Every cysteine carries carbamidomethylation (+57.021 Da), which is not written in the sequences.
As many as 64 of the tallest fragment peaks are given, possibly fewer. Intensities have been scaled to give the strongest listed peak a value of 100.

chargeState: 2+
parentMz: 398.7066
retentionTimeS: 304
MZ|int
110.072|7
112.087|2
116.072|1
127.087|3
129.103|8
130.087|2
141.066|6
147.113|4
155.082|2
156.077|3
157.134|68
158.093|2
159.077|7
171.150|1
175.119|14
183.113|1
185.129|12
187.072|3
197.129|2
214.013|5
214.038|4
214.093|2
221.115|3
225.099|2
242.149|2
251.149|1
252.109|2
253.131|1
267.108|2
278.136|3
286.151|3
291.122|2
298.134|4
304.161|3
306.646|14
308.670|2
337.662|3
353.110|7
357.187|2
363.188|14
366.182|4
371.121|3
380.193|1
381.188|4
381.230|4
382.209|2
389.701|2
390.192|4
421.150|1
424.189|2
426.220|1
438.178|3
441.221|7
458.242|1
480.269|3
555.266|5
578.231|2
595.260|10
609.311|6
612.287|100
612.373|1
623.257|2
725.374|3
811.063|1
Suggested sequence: AIGNHER (99%)
Modifications: none
Elemental formula: C32H53N13O11
Calculated mass: 795.3987 Da
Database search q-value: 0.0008
Protein's organism: Danio rerio
Order not fixed by the main ion series: none
Fragment annotation: 110.072 Imm-H | 112.087 Imm-R-17 | 157.134 a2 | 158.093 y1-17 | 175.119 y1 | 185.129 b2 | 242.149 b3 | 252.109 internal NH | 267.108 internal HE | 278.136 y4^2 | 286.151 y2-18 | 298.134 y5-17^2 | 304.161 y2 | 306.646 y5^2 | 363.188 y6^2 | 389.701 precursor-18^2 | 390.192 precursor-17^2 | 441.221 y3 | 555.266 y4 | 595.260 y5-17 | 612.287 y5 | 725.374 y6

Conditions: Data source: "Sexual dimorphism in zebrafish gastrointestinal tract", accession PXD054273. The sample analysed here came from Danio rerio. Recorded for this sample: material: gastrointestinal tract. The enzyme used for digestion was trypsin. The mass spectrometer used was Q Exactive HF, with HCD as the fragmentation method.